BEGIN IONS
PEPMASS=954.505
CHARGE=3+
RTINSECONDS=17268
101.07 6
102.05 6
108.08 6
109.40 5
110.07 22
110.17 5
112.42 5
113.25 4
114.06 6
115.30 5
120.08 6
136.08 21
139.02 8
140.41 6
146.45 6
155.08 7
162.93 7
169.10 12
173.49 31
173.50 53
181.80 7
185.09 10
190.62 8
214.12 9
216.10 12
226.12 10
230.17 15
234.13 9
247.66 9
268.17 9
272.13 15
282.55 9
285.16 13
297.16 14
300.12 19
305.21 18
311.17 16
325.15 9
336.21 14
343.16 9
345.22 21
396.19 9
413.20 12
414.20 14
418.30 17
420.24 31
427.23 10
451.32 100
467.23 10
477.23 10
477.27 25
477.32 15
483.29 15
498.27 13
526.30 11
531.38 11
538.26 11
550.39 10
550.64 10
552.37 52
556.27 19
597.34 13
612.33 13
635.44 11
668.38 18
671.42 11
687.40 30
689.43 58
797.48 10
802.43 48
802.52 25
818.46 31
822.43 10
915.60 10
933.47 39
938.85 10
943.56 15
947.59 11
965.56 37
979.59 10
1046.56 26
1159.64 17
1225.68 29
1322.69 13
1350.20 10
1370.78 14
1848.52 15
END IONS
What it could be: {"EAAAAAAAAVAAAAAAAAAAEPYPASGTTK[TMTpro]": "fairly high"}
Elemental formula: C118[13C]7H202N32[15N]2O42; Share of listed intensity explained: 29%; Measured neutral mass: 2860.493 Da
Peak annotations:
ion	m/z
y1	451.32
y2	552.37
y5	797.48
y7	965.56
y7^2	483.29
y9	1225.68
b3	272.13
b4	343.16
b5	414.20
b7	556.27
b4-18	325.15
b5-18	396.19
b6-18	467.23
b7-18	538.26
a1	102.05
int AAA	214.12
int ASG	216.10
int AAAA	285.16
Imm-Y	136.08
whole tag	305.21

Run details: The biological material was derived from Mus musculus. The digest was prepared with trypsin. Fragmentation by HCD; spectra measured on Orbitrap Fusion.